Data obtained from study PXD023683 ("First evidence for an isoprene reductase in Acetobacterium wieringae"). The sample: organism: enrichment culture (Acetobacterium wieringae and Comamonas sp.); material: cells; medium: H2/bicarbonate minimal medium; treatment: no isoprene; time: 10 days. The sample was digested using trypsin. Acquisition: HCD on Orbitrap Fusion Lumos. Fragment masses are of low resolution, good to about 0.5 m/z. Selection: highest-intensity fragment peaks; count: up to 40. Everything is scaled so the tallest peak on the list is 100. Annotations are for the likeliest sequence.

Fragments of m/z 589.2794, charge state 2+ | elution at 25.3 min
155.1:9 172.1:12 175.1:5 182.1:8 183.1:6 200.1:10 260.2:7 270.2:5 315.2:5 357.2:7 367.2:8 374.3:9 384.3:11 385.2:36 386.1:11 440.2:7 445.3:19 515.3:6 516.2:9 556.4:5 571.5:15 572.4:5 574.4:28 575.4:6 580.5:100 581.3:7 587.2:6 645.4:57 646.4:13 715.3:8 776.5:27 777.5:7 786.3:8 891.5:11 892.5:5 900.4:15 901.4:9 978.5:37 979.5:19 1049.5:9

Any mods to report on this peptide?
No modifications to list.

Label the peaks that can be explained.
260.2: y2+, 374.3: y3+, 445.3: y4+, 574.4: y5+, 645.4: y6+, 776.5: y7+, 891.5: y8+, 978.5: y9+, 1049.5: y10+, 200.1: b2+, 357.2: y3-NH3+, 556.4: y5-H2O+, 182.1: b2-H2O+, 270.2: b3-NH3+, 384.3: b4-H2O+, 385.2: b4-NH3+, 515.3: b5-H2O+, 516.2: b5-NH3+, 587.2: b6-NH3+, 715.3: b7-H2O+, 786.3: b8-H2O+, 900.4: b9-H2O+, 172.1: a2+, 580.5: precursor-H2O++, 386.1: b4-NH3+ isotope, 575.4: y5+ isotope, 646.4: y6+ isotope, 777.5: y7+ isotope, 892.5: y8+ isotope, 979.5: y9+ isotope

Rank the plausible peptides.
QASDMAEANIK, confident

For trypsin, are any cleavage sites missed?
No missed sites.

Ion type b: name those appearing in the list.
b2.

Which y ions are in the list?
y2, y3, y4, y5, y6, y7, y8, y9 and y10.